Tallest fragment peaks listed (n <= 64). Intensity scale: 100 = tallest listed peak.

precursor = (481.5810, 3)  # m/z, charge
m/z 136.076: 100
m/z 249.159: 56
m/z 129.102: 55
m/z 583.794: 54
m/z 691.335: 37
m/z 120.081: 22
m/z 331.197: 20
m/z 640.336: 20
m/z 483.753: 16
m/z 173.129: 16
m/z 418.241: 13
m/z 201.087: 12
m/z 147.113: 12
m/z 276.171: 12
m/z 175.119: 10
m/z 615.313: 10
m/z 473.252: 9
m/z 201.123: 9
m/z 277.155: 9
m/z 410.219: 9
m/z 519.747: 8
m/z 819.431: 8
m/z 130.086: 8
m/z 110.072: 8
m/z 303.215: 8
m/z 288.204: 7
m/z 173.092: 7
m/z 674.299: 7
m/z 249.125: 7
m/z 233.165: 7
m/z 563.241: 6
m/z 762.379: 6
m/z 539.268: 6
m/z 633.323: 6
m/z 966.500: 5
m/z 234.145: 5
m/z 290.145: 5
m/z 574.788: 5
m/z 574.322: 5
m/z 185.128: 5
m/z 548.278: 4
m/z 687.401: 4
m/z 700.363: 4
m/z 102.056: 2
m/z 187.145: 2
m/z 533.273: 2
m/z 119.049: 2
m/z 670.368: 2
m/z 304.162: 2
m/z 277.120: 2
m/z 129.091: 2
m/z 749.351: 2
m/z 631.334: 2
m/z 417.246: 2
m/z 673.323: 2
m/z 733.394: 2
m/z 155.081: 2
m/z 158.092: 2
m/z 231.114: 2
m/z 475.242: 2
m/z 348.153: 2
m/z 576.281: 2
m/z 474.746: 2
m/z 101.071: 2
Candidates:
1. YLAEFKSGDERK	0.98
Monoisotopic mass: 1441.7201 Da; Matched intensity: 72%; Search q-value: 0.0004
Fragment assignments: {"136.076": "imm. Y", "249.159": "a2+", "129.102": "y1-H2O+", "583.794": "y10++", "691.335": "y6+", "120.081": "imm. F", "640.336": "y11++", "483.753": "y8++", "201.087": "int(AE)", "147.113": "y1+", "276.171": "int(FK)", "277.155": "b2+", "410.219": "y7++", "819.431": "y7+", "130.086": "y1-NH3+", "303.215": "y2+", "173.092": "int(AE-CO)", "249.125": "int(EF-CO)", "539.268": "y9-H2O++", "966.500": "y8+", "574.788": "y10-H2O++", "185.128": "int(LA)", "548.278": "y9++", "102.056": "imm. E", "277.120": "int(EF)", "631.334": "y11-H2O++", "673.323": "y6-H2O+", "475.242": "y8-NH3++", "348.153": "int(AEF)", "474.746": "y8-H2O++"}

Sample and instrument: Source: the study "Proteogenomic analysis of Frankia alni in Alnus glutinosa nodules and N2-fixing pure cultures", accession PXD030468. Sample conditions: organism: Frankia alni; strain: ACN14a. Digestion protease: trypsin. Instrument | Q Exactive HF.